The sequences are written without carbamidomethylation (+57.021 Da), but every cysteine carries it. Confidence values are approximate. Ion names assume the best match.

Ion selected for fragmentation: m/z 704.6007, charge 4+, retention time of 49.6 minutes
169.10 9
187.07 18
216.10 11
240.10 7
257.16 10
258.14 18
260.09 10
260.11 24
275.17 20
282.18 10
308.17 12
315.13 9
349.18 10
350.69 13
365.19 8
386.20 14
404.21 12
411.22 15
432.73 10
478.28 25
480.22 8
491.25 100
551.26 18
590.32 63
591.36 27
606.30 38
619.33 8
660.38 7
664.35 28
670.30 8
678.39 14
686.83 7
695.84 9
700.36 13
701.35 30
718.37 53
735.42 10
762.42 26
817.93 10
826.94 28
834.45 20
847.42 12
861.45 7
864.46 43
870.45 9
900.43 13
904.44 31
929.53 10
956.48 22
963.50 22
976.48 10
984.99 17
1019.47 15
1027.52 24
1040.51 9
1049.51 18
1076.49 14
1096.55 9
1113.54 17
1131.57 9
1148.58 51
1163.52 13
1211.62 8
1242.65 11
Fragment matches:
275.17  y2 +QK
404.21  y3 +E
491.25  y4 +S
590.32  y5 +V
718.37  y6 +Q
847.42  y7 +E
904.44  y8 +G
1019.47  y9 +D
1076.49  y10 +G
1163.52  y11 +S
308.17  b3 +LGH
365.19  b4 +G
478.28  b5 +L
591.36  b6 +L
678.39  b7 +S
735.42  b8 +G
864.46  b9 +E
432.73  b9++
1027.52  b10 +Y
1242.65  b12 +SK
762.42  b15++ +PAL
826.94  b16++ +E
870.45  b17++ +S
956.48  b19++ +GD
984.99  b20++ +G
1049.51  b21++ +E
1113.54  b22++ +Q
257.16  y2-H2O
258.14  y2-NH3
386.20  y3-H2O
701.35  y6-NH3
350.69  y6-H2O++
660.38  b7-H2O
1096.55  b11-H2O
817.93  b16-H2O++
861.45  b17-H2O++
1040.51  b21-H2O++
169.10  internal PA
187.07  internal GE
260.09  internal SGD
282.18  internal PAL
315.13  internal GEQ
411.22  internal PALE
Sequences that fit:
  LGHGLLSGEYSKPALESGDGEQVSEQK (confident)
Elemental formula: C120H191N33O45; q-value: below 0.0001; Protein's organism: Cricetulus griseus; Stretches of unproven order: L1-H3, S11-K12, P13-L15, Q26-K27
Likely co-fragmented peptide: MQGQEAVLAMSSR (2+, m/z 704.34): b2 260.11, y3 349.18, y4 480.22, y5 551.26, y6 664.35, y8 834.45, y9 963.50, y11 1148.58

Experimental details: The sample under study is from Cricetulus griseus. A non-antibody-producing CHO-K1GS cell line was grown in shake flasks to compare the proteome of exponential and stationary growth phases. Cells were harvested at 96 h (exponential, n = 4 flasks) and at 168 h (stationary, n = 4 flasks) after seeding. Sample details: strain: CHO-K1GS (non-antibody producing); material: cell pellet; medium: CD FortiCHO with 4 mM L-glutamine; treatment: cycloheximide before harvest; dose: 100 µg/ml for 5 min; time: 96 h (exponential phase). Digestion enzyme: trypsin. Instrument = Orbitrap Eclipse; fragmentation = HCD.